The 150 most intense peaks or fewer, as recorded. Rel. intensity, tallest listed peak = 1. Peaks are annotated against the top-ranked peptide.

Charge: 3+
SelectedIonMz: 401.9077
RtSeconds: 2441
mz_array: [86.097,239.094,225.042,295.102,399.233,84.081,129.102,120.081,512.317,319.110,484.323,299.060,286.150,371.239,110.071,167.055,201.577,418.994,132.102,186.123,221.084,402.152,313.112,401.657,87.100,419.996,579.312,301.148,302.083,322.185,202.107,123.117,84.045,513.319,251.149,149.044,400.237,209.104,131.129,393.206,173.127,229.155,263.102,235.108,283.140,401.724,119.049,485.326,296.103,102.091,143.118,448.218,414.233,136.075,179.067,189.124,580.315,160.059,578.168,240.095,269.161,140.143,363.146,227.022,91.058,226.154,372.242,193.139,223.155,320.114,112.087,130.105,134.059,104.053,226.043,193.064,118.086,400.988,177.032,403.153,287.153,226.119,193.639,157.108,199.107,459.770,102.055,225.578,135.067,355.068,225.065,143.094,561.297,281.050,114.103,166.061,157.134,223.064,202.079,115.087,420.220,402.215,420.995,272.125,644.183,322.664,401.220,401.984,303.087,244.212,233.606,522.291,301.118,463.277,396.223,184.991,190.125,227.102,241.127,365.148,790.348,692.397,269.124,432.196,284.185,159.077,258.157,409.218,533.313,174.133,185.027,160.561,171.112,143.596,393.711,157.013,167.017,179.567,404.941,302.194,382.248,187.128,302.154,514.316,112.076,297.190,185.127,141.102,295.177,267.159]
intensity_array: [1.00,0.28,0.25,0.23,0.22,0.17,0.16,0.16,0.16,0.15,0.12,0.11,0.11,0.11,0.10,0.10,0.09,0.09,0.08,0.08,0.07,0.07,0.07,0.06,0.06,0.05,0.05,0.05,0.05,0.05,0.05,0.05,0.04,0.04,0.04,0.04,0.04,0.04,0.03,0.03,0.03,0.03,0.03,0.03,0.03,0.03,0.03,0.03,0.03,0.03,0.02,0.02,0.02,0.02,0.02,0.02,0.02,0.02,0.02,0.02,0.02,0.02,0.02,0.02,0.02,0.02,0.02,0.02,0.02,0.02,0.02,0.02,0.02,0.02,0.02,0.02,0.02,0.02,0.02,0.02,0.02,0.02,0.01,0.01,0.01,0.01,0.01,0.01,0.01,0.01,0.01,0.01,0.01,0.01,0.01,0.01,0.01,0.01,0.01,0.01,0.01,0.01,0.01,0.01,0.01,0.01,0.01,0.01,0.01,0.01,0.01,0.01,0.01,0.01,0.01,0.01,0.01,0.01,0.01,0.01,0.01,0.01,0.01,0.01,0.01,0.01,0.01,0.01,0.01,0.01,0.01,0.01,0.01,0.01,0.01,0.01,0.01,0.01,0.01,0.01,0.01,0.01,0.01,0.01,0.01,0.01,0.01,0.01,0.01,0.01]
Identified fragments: {"132.10": "y1", "522.29": "y4", "579.31": "y5", "692.40": "y6", "286.15": "b2", "399.23": "b3", "512.32": "b4", "463.28": "b8^2+", "561.30": "y5-H2O", "269.12": "b2-NH3", "135.07": "b2-NH3^2+", "258.16": "a2", "371.24": "a3", "484.32": "a4", "301.15": "int. GKD", "414.23": "int. LGKD", "448.22": "int. GKDF", "84.05": "Imm-E-H2O", "84.08": "Imm-K-NH3", "86.10": "Imm-L/I", "102.06": "Imm-E", "112.09": "Imm-R-NH3", "120.08": "Imm-F", "87.10": "Imm-L/I 13C", "287.15": "b2 13C", "302.15": "int. GKD 13C", "372.24": "a3 13C", "400.24": "b3 13C", "485.33": "a4 13C", "513.32": "b4 13C", "580.32": "y5 13C"}
Match: RELLLGKDFL, probability 99%
Chemical formula: C56H94N14O15; Precursor mass error: -0.9 ppm; Matched intensity: 42%; Bonds covered: 7 of 9; Protein match: Zinc finger protein 264 (ZNF264, O43296); Taxon: Homo sapiens; Neutral mass: 1202.701 Da; Order taken from the database: R1-E2, K7-D8

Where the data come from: This one is from Homo sapiens. Recorded for this sample: material: kidney tumour tissue; clinical group: renal cell carcinoma; extract: HLA class I immunopeptides (W6/32 immunoprecipitation); fraction: 7. The experiment did not involve protease digestion of the sample. The data come from Q Exactive HF.